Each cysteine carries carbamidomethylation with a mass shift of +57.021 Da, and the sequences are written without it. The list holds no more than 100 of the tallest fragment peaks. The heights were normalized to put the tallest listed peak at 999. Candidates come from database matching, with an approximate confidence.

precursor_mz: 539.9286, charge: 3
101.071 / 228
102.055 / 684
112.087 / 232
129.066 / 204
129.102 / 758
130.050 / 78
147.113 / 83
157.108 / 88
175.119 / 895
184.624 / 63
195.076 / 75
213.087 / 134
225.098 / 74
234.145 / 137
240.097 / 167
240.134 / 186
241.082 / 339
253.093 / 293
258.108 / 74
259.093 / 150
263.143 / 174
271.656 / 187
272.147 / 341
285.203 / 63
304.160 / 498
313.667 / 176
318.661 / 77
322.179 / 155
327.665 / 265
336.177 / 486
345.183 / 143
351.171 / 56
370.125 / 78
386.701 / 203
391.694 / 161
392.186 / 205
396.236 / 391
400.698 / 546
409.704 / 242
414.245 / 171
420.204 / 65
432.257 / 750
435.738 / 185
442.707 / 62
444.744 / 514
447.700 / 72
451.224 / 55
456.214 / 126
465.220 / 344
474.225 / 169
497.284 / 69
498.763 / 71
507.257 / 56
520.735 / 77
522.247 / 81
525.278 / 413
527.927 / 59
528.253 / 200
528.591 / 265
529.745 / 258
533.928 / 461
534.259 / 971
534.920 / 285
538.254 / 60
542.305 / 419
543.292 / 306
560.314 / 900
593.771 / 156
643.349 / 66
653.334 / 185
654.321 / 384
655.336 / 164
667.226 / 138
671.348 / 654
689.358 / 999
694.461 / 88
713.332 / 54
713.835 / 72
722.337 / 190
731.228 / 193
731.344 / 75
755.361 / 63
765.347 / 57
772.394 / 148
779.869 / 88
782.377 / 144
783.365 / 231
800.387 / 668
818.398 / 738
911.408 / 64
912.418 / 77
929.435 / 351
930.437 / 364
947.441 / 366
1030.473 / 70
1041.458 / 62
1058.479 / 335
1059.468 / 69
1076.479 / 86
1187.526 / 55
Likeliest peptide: RKEQEEEEQKER
Probability correct: 99%
Lower-ranked matches: none close
Modified residues: none | Elemental formula: C64H108N22O27 | Mass error: -7.1 ppm | Precursor neutral mass: 1616.764 Da | Residues whose order the peaks leave open: none
Marked peaks:
| m/z | ion |
|---|---|
| 101.07 | Q immonium |
| 102.06 | E immonium |
| 112.09 | R-NH3 immonium |
| 157.11 | y1-H2O |
| 175.12 | y1 |
| 240.10 | int(EQ-H2O) |
| 241.08 | int(EE-H2O) |
| 258.11 | int(EQ) |
| 259.09 | int(EE) |
| 263.14 | b4-NH3 2+ |
| 271.66 | b4 2+ |
| 272.15 | y4-NH3 2+ |
| 285.20 | b2 |
| 304.16 | y2 |
| 327.67 | b5-NH3 2+ |
| 336.18 | b5 2+ |
| 345.18 | y5 2+ |
| 391.69 | b6-H2O 2+ |
| 392.19 | b6-NH3 2+ |
| 396.24 | b3-H2O |
| 400.70 | b6 2+ |
| 409.70 | y6 2+ |
| 414.25 | b3 |
| 432.26 | y3 |
| 456.21 | b7-H2O 2+ |
| 465.22 | b7 2+ |
| 474.23 | y7 2+ |
| 520.74 | b8-H2O 2+ |
| 525.28 | b4-NH3 |
| 529.75 | b8 2+ |
| 533.93 | precursor-H2O 3+ |
| 534.26 | precursor-NH3 3+ |
| 542.31 | b4 |
| 543.29 | y4-NH3 |
| 560.31 | y4 |
| 593.77 | b9 2+ |
| 643.35 | a5 |
| 653.33 | b5-H2O |
| 654.32 | b5-NH3 |
| 671.35 | b5 |
| 689.36 | y5 |
| 713.33 | b11-H2O 2+ |
| 713.84 | b11-H2O 2+ M+1 |
| 722.34 | b11 2+ |
| 731.34 | y11 2+ |
| 772.39 | a6 |
| 782.38 | b6-H2O |
| 783.37 | b6-NH3 |
| 800.39 | b6 |
| 818.40 | y6 |
| 929.44 | b7 |
| 930.44 | b7 M+1 |
| 947.44 | y7 |
| 1030.47 | a8 |
| 1058.48 | b8 |
| 1059.47 | y8-NH3 |
| 1076.48 | y8 |
| 1187.53 | y9-NH3 |

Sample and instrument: The sample derives from Homo sapiens. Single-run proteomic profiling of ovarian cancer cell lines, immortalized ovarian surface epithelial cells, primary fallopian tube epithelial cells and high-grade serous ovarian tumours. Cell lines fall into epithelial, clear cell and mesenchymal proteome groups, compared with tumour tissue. The sample: material: cell line; strain: PEO4. The peptides come from proteins digested with trypsin. The experiment used HCD for fragmentation.